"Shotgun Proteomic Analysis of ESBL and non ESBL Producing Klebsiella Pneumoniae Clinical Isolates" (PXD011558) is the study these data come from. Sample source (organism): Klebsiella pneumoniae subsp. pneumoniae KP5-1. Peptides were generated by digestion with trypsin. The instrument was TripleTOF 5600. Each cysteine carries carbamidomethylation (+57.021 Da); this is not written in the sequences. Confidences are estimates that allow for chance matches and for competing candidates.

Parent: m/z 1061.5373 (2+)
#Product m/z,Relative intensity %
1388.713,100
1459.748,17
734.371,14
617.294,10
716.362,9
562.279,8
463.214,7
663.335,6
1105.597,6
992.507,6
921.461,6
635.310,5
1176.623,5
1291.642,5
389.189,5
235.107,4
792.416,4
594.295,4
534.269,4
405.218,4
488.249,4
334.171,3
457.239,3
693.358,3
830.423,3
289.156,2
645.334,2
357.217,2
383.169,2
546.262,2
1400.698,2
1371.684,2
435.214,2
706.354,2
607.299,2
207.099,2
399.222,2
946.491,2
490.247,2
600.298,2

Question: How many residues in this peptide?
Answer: Peptide length = 20 residues.

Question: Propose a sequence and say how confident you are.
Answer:
  YAVEVTAPDALAEVVSNAFR [high, 99%]

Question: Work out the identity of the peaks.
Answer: 235.11 = b(2) | 334.17 = b(3) | 399.22 = int(AVEV) | 435.21 = a(4) | 463.21 = b(4) | 490.25 = y(4)-NH3 | 562.28 = b(5) | 594.30 = y(5) | 645.33 = b(6)-H2O | 663.34 = b(6) | 693.36 = y(6) | 716.36 = b(7)-H2O | 734.37 = b(7) | 792.42 = y(7) | 830.42 = y(16)^2+ | 921.46 = y(8) | 992.51 = y(9) | 1105.60 = y(10) | 1176.62 = y(11) | 1291.64 = y(12) | 1371.68 = y(13)-NH3 | 1388.71 = y(13) | 1459.75 = y(14)

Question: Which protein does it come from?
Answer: Acetolactate synthase, catabolic (alsS, A0A081M5M6), residues 134 to 153; it is shared, with other genes numbering 3.

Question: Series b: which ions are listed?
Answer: b2, b3, b4, b5, b6 and b7.

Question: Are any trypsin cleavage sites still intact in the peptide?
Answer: No, none.

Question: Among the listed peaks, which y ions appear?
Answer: y5, y6, y7, y8, y9, y10, y11, y12, y13, y14 and y16.